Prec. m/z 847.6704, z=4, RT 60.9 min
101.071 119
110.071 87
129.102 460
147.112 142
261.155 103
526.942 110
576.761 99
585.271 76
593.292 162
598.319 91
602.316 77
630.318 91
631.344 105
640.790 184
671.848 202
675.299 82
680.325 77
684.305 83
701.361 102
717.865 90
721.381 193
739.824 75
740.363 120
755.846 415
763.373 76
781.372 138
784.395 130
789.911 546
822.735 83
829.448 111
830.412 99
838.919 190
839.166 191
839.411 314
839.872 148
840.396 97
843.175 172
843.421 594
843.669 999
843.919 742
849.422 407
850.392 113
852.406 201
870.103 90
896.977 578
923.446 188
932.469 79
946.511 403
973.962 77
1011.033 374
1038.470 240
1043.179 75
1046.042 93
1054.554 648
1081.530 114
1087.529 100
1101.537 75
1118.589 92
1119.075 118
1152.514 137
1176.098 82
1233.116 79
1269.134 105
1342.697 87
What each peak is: 101.07: immonium Q, 110.07: immonium H, 129.10: y1-H2O, 147.11: y1, 261.16: y2, 526.94: y14+++, 576.76: b11++, 593.29: b5, 598.32: y16+++, 631.34: y17+++, 640.79: b12++, 671.85: y12++, 675.30: b13-H2O++, 680.33: b6, 684.31: b13++, 721.38: y13++, 739.82: b14-H2O++, 781.37: b7, 789.91: y14++, 852.41: b8, 896.98: y16++, 923.45: b9, 932.47: y26+++, 946.51: y17++, 973.96: b18++, 1011.03: y18++, 1038.47: b10, 1043.18: b29+++, 1046.04: y19-NH3++, 1054.55: y19++, 1101.54: y10, 1152.51: b11, 1233.12: y22++, 1342.70: y12
Proposed sequence: KSETFSTAADNQSEVTIHVLQGERPMAAQNK
Estimated probability: 99%
Other candidates: n/a
Mods: none
Formula: C142H231N43O51S
Mass error: +0.0 ppm
Matched intensity: 51%
Backbone bonds with an ion: 17 of 30
Precursor neutral mass: 3386.652 Da
Order not shown by the fragments: K1-F5, T16-I17, L20-Q21, G22-Q29

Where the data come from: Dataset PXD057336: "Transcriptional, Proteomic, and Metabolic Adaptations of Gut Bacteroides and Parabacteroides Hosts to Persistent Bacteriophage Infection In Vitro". Protein cleavage by trypsin. Peptides were fragmented with HCD and the spectra were recorded on Orbitrap Exploris 480.